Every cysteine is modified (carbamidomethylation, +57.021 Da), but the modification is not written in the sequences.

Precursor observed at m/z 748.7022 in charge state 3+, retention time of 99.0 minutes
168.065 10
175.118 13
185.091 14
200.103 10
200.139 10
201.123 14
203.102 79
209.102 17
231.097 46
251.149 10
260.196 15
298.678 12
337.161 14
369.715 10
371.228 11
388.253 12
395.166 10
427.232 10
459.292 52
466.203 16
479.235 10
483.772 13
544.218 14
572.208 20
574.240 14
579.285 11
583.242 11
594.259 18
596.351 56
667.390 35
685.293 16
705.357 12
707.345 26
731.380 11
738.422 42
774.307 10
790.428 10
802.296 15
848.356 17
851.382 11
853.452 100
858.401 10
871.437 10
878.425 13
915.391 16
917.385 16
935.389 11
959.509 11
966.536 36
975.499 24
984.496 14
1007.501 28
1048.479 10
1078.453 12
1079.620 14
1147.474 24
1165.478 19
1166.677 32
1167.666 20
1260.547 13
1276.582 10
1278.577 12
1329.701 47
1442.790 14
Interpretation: TESEM[Oxidation]AHLYSLLDAAHAQLK
Confidence: 99%
Chemical formula: C97H154N26O33S
Precursor error: -2.0 ppm
Matched intensity: 71%
Bonds covered: 14 of 19
Protein match: TOM70 (MEDL_47687, A0A8S3U2T2)
Protein positions: 378-397
Species: Mytilus edulis
Observed mass: 2243.085 Da
Assignments:
200.10: AQ internal
201.12: SL internal
203.10: a2
209.10: AH internal
231.10: b2
251.15: HL internal
260.20: y2
298.68: y5^2+
337.16: HAQ internal
369.72: y7^2+
371.23: y3-NH3
388.25: y3
395.17: DAAH internal
427.23: y8^2+
459.29: y4
483.77: y9^2+
574.24: b10-H2O^2+
583.24: b10^2+
596.35: y5
667.39: y6
738.42: y7
774.31: a7
790.43: y14^2+
802.30: b7
851.38: b8-CH4SO
853.45: y8
915.39: b8
966.54: y9
975.50: y18-CH4SO^2+
1007.50: y18^2+
1078.45: b9
1079.62: y10
1147.47: b10-H2O
1165.48: b10
1260.55: b11-H2O
1278.58: b11
1329.70: y12
1442.79: y13

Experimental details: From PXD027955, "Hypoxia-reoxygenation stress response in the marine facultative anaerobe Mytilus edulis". This sample is of Mytilus edulis origin. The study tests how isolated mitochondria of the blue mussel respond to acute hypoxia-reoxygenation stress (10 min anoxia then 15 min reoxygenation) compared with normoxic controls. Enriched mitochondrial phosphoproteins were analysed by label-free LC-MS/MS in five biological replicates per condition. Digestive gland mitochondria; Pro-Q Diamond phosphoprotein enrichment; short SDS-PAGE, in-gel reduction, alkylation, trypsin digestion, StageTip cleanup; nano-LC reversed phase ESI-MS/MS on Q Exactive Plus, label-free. Sample details: material: digestive gland mitochondria; extract: phosphoprotein enrichment; treatment: normoxic control. Protein digestion was performed with trypsin.